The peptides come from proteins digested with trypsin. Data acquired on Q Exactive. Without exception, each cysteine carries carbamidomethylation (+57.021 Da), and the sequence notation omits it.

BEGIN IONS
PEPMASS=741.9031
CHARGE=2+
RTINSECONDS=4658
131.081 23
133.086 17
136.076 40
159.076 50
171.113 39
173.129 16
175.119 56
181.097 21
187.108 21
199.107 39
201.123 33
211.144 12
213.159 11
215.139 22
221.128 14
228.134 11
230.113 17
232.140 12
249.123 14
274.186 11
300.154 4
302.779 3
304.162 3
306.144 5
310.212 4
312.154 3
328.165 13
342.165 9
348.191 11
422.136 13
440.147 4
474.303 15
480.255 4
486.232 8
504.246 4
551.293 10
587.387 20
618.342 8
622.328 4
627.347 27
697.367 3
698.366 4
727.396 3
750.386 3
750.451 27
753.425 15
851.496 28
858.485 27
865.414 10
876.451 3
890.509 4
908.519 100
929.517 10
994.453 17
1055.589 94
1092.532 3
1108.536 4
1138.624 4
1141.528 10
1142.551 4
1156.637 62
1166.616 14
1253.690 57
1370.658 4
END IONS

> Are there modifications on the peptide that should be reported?
Modifications to report: none.

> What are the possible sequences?
SAAPTFGTYLSIVR - very high, 99%

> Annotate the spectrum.
y1 at 175.119, y2 at 274.186, y4 at 474.303, y5 at 587.387, y6 at 750.451, y7 at 851.496, y8 at 908.519, y9 at 1055.589, y10 at 1156.637, y11 at 1253.690, y11++ at 627.347, b2 at 159.076, b3 at 230.113, y8-H2O at 890.509, y10-H2O at 1138.624, y11-H2O++ at 618.342, a2 at 131.081, int. PT-CO at 171.113, int. LS-CO at 173.129, int. PT-H2O at 181.097, int. PT at 199.107, int. LS at 201.123, int. IV at 213.159, int. TF-CO at 221.128, int. TF at 249.123, int. TFG at 306.144, int. PTFGT at 504.246, imm(Y) at 136.076